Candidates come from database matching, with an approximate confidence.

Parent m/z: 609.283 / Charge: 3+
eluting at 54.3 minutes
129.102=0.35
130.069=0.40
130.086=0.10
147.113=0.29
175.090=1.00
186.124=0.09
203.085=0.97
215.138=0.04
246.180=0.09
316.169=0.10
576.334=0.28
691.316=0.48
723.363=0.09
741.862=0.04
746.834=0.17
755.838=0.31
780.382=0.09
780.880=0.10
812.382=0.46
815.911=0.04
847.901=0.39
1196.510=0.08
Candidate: MALEGKDDNEM(+15.99)GTTAVK
Match probability: 99%
Modifications: oxidation on M11; Backbone bonds with an ion: 9 of 16; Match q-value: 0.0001; Precursor neutral mass: 1824.827 Da
Assignments:
| m/z | ion |
|---|---|
| 129.102 | y1-H2O+ |
| 130.086 | y1-NH3+ |
| 147.113 | y1+ |
| 175.090 | a2+ |
| 186.124 | internal GK |
| 203.085 | b2+ |
| 246.180 | y2+ |
| 316.169 | b3+ |
| 576.334 | y6+ |
| 691.316 | y13++ |
| 723.363 | y7+ |
| 746.834 | y14-H2O++ |
| 755.838 | y14++ |
| 780.382 | y15-CH4SO++ |
| 780.880 | y15-CH4SO++ iso1 |
| 812.382 | y15++ |
| 847.901 | y16++ |
| 1196.510 | y11+ |

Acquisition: Sample origin: Pseudomonas putida KT2440. Conditions of this sample: strain: PaW85 (KT2440 isogenic); material: whole cells; genotype: wild type; medium: M9 glucose + casamino acids; time: mid-log phase. Protein digestion was performed with trypsin. Source instrument: LTQ Orbitrap XL.